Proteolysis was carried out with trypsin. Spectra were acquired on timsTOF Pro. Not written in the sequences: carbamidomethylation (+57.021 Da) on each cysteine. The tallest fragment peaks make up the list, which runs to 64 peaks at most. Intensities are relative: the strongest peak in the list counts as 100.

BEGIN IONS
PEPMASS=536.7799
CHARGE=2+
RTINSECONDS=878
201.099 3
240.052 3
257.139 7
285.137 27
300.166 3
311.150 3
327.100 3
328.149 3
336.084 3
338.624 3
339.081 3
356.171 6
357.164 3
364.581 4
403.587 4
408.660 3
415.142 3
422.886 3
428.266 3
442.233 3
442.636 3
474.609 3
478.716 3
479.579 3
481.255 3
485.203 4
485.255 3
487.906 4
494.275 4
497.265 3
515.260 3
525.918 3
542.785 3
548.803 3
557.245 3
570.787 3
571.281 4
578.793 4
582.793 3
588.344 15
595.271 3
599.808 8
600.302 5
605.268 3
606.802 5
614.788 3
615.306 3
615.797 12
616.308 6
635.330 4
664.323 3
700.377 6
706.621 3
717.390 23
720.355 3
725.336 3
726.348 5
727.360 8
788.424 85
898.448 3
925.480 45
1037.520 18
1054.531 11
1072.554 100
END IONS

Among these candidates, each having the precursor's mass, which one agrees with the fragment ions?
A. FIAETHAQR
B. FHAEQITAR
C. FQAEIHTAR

Which one? B, FHAEQITAR.

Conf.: confident
Fragment matches:
| m/z | ion |
|---|---|
| 257.139 | a2+ |
| 285.137 | b2+ |
| 356.171 | b3+ |
| 588.344 | y5+ |
| 595.271 | b5-H2O+ |
| 717.390 | y6+ |
| 726.348 | b6+ |
| 788.424 | y7+ |
| 898.448 | b8+ |
| 925.480 | y8+ |
| 1072.554 | precursor+ |